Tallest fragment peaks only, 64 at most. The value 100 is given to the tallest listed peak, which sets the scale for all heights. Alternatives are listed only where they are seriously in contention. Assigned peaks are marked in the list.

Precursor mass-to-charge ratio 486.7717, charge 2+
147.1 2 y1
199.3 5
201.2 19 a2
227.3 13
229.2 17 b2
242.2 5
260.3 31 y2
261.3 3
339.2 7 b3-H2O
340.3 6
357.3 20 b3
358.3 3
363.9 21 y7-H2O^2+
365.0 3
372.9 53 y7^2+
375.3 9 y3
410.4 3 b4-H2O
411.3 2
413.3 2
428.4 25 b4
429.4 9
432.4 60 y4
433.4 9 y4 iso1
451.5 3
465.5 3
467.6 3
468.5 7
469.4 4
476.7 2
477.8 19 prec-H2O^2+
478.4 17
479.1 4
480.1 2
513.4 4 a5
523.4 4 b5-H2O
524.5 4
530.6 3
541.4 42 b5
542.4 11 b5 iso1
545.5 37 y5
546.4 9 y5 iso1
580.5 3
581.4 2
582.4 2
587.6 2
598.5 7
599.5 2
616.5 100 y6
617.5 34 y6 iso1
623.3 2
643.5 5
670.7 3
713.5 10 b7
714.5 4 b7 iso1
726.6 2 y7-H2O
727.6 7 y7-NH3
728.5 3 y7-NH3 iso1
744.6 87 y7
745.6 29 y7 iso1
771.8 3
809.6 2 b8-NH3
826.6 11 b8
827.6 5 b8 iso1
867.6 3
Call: DLQALGDIK
Confidence: high
PTMs: none; Calculated mass: 971.5288 Da; Mass error: +0.1 ppm; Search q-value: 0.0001; Precursor neutral mass: 971.529 Da; Order not shown by the fragments: D1-L2

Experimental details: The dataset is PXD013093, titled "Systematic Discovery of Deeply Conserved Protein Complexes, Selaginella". Source organism: Selaginella moellendorffii. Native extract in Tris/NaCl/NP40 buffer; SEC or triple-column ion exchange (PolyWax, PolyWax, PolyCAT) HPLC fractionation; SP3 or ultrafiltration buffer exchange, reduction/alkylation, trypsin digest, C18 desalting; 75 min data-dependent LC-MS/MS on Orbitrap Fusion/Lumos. Sample details: run type: fraction series; material: green tissue; extract: native protein extract, size exclusion chromatography; fraction: SEC fraction 26. The protease here was trypsin. The spectra were recorded on Orbitrap Fusion Lumos. Low-resolution MS/MS; allow 0.5 m/z on fragment masses.